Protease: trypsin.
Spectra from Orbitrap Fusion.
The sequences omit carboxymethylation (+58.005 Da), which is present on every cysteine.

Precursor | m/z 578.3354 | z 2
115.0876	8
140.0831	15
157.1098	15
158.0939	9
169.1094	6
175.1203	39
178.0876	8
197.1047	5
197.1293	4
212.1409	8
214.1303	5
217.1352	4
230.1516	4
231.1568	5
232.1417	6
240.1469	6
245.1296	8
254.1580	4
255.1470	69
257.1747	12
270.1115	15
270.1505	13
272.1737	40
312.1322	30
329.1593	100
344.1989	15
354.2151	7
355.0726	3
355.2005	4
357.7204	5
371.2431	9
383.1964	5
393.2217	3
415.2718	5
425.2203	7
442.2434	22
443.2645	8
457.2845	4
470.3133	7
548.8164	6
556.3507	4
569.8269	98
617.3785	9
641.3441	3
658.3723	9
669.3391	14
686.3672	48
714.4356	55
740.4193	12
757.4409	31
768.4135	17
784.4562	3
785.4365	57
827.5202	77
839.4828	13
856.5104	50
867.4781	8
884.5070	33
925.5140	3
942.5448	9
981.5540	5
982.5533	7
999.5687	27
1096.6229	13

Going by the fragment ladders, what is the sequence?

Precursor m/z 578.3354, charge 2+, neutral mass 1154.656 Da.

y ladder, starting at 19.018 for water plus a proton, read from the C-terminus:
y1 175.1203: +156.1025 = R
y2 272.1737: +97.0534 = P
y3 371.2431: +99.0694 = V
y4 470.3133: +99.0702 = V
y5 617.3785: +147.0652 = F
y6 714.4356: +97.0571 = P
y7 827.5202: +113.0846 = L/I
y8 942.5448: +115.0246 = D
y9 999.5687: +57.0239 = G
How far from the last y ion to MH+? 156.09 = R

Reading the b ions from the N-terminus, with a proton (1.007) as the start:
b2 214.1303: +213.1230 = a gap consistent with G + R, or N + V
b3 329.1593: +115.0290 = D
b4 442.2434: +113.0841 = L/I
b6 686.3672: +244.1238 = a gap consistent with F + P, or L/I + M
b7 785.4365: +99.0693 = V
b8 884.5070: +99.0705 = V
b9 981.5540: +97.0470 = P
Subtract the last b ion from the whole peptide (MH+, less water): 156.10 = R

Matched peptide: RGDLPFVVPR. Calculated mass: 1154.656 Da. Telling L from I takes more than these masses.

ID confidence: near certain
Matched peaks: {"b3": 329.1593, "parent-NH3²⁺": 569.8269, "y7": 827.5202, "y2-NH3": 255.1470, "b7": 785.4365, "y6": 714.4356, "a8": 856.5104, "b6": 686.3672, "y2": 272.1737, "y1": 175.1203, "b8": 884.5070, "a7": 757.4409, "b3-NH3": 312.1322, "y9": 999.5687, "b4": 442.2434, "b7-NH3": 768.4135, "y1-H2O": 157.1098, "internal PFV": 344.1989, "b6-NH3": 669.3391, "b5²⁺": 270.1505, "y8": 942.5448, "y1-NH3": 158.0939, "a6": 658.3723, "y3": 371.2431, "y5": 617.3785, "b8-NH3": 867.4781, "internal PF": 245.1296, "y4": 470.3133, "b4-NH3": 425.2203, "y3-NH3": 354.2151, "b2-NH3": 197.1047, "b2": 214.1303, "b9": 981.5540, "internal GDLP": 383.1964, "y6²⁺": 357.7204, "internal VP": 197.1293, "internal PF-CO": 217.1352, "internal LPFV": 457.2845, "b7²⁺": 393.2217, "y8-NH3": 925.5140}